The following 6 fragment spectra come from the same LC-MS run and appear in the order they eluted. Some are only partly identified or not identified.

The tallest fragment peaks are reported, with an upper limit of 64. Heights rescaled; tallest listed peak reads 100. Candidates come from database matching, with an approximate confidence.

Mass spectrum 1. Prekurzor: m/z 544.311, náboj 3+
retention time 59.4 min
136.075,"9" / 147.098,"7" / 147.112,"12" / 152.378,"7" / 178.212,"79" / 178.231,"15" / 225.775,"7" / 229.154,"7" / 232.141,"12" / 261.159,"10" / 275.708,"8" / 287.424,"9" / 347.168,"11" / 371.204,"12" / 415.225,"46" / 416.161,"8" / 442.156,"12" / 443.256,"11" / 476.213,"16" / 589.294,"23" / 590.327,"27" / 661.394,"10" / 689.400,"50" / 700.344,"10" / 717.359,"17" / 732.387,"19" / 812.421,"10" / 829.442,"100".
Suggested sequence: K(+114.04)SIFVLPNDDLKK
Est. probability: 99%
Elemental formula: C74H123N19O22
Intensity explained: 53%
Backbone bonds with an ion: 6 of 12
Source protein: Nucleosome-remodeling factor subunit BPTF (BPTF, Q12830)
Protein positions: 1844-1856
Order not fixed by the main ion series: K1-I3, N8-K12
Peak labels:
136.075,"9" "?" / 147.098,"7" "?" / 147.112,"12" "y1" / 152.378,"7" "?" / 178.212,"79" "?" / 178.231,"15" "?" / 225.775,"7" "?" / 229.154,"7" "?" / 232.141,"12" "?" / 261.159,"10" "int(IF)" / 275.708,"8" "?" / 287.424,"9" "?" / 347.168,"11" "?" / 371.204,"12" "?" / 415.225,"46" "y7^2" / 416.161,"8" "?" / 442.156,"12" "int(PNDD)" / 443.256,"11" "b3" / 476.213,"16" "?" / 589.294,"23" "?" / 590.327,"27" "b4" / 661.394,"10" "?" / 689.400,"50" "b5" / 700.344,"10" "?" / 717.359,"17" "?" / 732.387,"19" "y6" / 812.421,"10" "y7-NH3" / 829.442,"100" "y7".

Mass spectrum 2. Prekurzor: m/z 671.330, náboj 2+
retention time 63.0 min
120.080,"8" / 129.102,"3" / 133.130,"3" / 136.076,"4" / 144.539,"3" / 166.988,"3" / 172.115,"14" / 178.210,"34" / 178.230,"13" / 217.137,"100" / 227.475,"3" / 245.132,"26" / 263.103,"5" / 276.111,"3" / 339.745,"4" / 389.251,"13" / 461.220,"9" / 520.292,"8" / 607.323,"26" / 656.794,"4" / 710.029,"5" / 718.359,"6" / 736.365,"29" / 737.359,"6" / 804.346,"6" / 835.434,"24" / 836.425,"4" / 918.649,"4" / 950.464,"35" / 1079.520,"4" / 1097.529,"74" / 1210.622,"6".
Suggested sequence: MIFDVESMK(+114.04)K
Est. probability: 95%
Elemental formula: C58H96N14O18S2
Intensity explained: 77%
Backbone bonds with an ion: 8 of 9
Source protein: Poly [ADP-ribose] polymerase 1 (PARP1, P09874)
Protein positions: 675-684
Order not fixed by the main ion series: K9-K10
Peak labels:
120.080,"8" "immonium F" / 129.102,"3" "y1-H2O" / 133.130,"3" "?" / 136.076,"4" "?" / 144.539,"3" "?" / 166.988,"3" "?" / 172.115,"14" "?" / 178.210,"34" "?" / 178.230,"13" "?" / 217.137,"100" "a2" / 227.475,"3" "?" / 245.132,"26" "b2" / 263.103,"5" "int(FD)" / 276.111,"3" "?" / 339.745,"4" "?" / 389.251,"13" "y2" / 461.220,"9" "int(SMK(+114.04))" / 520.292,"8" "y3" / 607.323,"26" "y4" / 656.794,"4" "?" / 710.029,"5" "?" / 718.359,"6" "y5-H2O" / 736.365,"29" "y5" / 737.359,"6" "?" / 804.346,"6" "?" / 835.434,"24" "y6" / 836.425,"4" "?" / 918.649,"4" "?" / 950.464,"35" "y7" / 1079.520,"4" "y8-H2O" / 1097.529,"74" "y8" / 1210.622,"6" "y9".

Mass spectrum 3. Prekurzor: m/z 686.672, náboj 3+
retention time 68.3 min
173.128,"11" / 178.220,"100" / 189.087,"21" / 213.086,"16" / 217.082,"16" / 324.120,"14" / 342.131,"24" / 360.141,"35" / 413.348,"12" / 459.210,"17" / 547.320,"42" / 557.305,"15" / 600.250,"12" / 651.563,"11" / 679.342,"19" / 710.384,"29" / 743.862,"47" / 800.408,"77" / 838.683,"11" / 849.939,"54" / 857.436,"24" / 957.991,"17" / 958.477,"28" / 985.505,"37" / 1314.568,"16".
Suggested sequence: (+42.01)-TSEVIEDEKQFYSK(+114.04)AK
Est. probability: 80%
Also possible: (+42.01)-TSEVIEDEKQFYSKAK(+114.04) [20%]
Source protein: N-terminal Xaa-Pro-Lys N-methyltransferase 1 (NTMT1, Q9BV86)
Protein positions: 2-17
Peak labels under the best match:
173.128,"11" "?" / 178.220,"100" "?" / 189.087,"21" "int(SE-CO)" / 213.086,"16" "b2-H2O" / 217.082,"16" "int(SE)" / 324.120,"14" "?" / 342.131,"24" "b3-H2O" / 360.141,"35" "b3" / 413.348,"12" "?" / 459.210,"17" "b4" / 547.320,"42" "y4" / 557.305,"15" "y8^2" / 600.250,"12" "?" / 651.563,"11" "?" / 679.342,"19" "y10^2" / 710.384,"29" "y5" / 743.862,"47" "y11^2" / 800.408,"77" "y12^2" / 838.683,"11" "?" / 849.939,"54" "y13^2" / 857.436,"24" "?" / 957.991,"17" "?" / 958.477,"28" "?" / 985.505,"37" "y7" / 1314.568,"16" "?".

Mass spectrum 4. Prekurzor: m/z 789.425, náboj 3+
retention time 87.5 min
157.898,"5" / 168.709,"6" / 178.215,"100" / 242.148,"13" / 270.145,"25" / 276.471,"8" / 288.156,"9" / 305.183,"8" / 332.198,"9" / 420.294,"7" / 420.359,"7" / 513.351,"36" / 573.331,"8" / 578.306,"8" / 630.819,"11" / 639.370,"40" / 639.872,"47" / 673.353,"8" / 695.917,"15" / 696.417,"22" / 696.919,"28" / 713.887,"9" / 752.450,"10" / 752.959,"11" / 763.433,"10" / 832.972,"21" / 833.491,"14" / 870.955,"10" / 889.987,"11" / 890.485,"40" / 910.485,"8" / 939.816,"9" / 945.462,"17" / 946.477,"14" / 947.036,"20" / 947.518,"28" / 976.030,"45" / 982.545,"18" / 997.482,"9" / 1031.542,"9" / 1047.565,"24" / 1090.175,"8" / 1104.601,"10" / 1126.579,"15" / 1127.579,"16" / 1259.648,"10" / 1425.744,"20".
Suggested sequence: SSLQPITTLGK(+114.04)SEFGEVFLAK
Est. probability: 55%
Also possible: SSLQPITTLGKSEFGEVFLAK(+114.04) [30%]
Source protein: Inactive tyrosine-protein kinase 7 (PTK7, Q13308)
Protein positions: 794-814
Peak labels under the best match:
157.898,"5" "?" / 168.709,"6" "?" / 178.215,"100" "?" / 242.148,"13" "?" / 270.145,"25" "b3-H2O" / 276.471,"8" "?" / 288.156,"9" "b3" / 305.183,"8" "?" / 332.198,"9" "?" / 420.294,"7" "?" / 420.359,"7" "?" / 513.351,"36" "?" / 573.331,"8" "?" / 578.306,"8" "?" / 630.819,"11" "?" / 639.370,"40" "?" / 639.872,"47" "?" / 673.353,"8" "?" / 695.917,"15" "?" / 696.417,"22" "?" / 696.919,"28" "?" / 713.887,"9" "?" / 752.450,"10" "?" / 752.959,"11" "?" / 763.433,"10" "y7" / 832.972,"21" "?" / 833.491,"14" "?" / 870.955,"10" "y15^2" / 889.987,"11" "?" / 890.485,"40" "?" / 910.485,"8" "?" / 939.816,"9" "?" / 945.462,"17" "?" / 946.477,"14" "?" / 947.036,"20" "?" / 947.518,"28" "?" / 976.030,"45" "y17^2" / 982.545,"18" "?" / 997.482,"9" "?" / 1031.542,"9" "y18-NH3^2" / 1047.565,"24" "?" / 1090.175,"8" "?" / 1104.601,"10" "?" / 1126.579,"15" "y10" / 1127.579,"16" "y10+i" / 1259.648,"10" "?" / 1425.744,"20" "y12".

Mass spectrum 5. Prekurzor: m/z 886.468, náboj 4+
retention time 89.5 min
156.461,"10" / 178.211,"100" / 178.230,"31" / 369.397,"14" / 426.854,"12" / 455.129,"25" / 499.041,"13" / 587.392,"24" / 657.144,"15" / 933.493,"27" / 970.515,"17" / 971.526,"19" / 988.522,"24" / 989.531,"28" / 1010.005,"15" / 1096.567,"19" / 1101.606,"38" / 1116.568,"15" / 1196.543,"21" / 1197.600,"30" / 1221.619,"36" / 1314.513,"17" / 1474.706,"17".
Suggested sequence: KIVFVPGC(+57.02)SIPLTIVK(+114.04)SDGGYTYDTSDLAAIK
Est. probability: 90%
Elemental formula: C160H256N38O50S
Intensity explained: 52%
Backbone bonds with an ion: 8 of 31
Source protein: Arginine--tRNA ligase, cytoplasmic (RARS1, P54136)
Protein positions: 362-393
Order not fixed by the main ion series: K1-V5, P6-S9, P11-L12, T13-D18, G19-Y21, D24-K32
Peak labels:
156.461,"10" "?" / 178.211,"100" "?" / 178.230,"31" "?" / 369.397,"14" "?" / 426.854,"12" "?" / 455.129,"25" "?" / 499.041,"13" "?" / 587.392,"24" "b5" / 657.144,"15" "?" / 933.493,"27" "y9" / 970.515,"17" "b9-H2O" / 971.526,"19" "b9-H2O+i" / 988.522,"24" "b9" / 989.531,"28" "b9+i" / 1010.005,"15" "?" / 1096.567,"19" "y10" / 1101.606,"38" "b10" / 1116.568,"15" "y20^2" / 1196.543,"21" "?" / 1197.600,"30" "y11" / 1221.619,"36" "y22^2" / 1314.513,"17" "?" / 1474.706,"17" "y14".

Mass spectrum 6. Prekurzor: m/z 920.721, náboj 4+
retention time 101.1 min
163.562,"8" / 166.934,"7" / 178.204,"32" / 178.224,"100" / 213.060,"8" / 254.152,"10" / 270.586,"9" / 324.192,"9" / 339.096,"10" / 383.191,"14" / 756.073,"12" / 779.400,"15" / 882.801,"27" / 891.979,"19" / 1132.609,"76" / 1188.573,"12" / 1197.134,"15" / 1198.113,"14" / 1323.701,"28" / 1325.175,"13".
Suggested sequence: ITFTGEADQAPGVEPGDIVLLLQEK(+114.04)EHEVFQR
Est. probability: 60%
Peak labels:
163.562,"8" "?" / 166.934,"7" "?" / 178.204,"32" "?" / 178.224,"100" "?" / 213.060,"8" "?" / 254.152,"10" "int(PGV)" / 270.586,"9" "?" / 324.192,"9" "?" / 339.096,"10" "?" / 383.191,"14" "int(PGVE)" / 756.073,"12" "?" / 779.400,"15" "?" / 882.801,"27" "y22^3" / 891.979,"19" "y13^2" / 1132.609,"76" "y18^2" / 1188.573,"12" "?" / 1197.134,"15" "y19^2" / 1198.113,"14" "?" / 1323.701,"28" "y22^2" / 1325.175,"13" "?".

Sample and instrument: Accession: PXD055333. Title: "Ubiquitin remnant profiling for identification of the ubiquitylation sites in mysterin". The biological material was derived from Homo sapiens. Proteins were digested with trypsin. The instrument in this experiment was Orbitrap Fusion Lumos; ions were fragmented by HCD.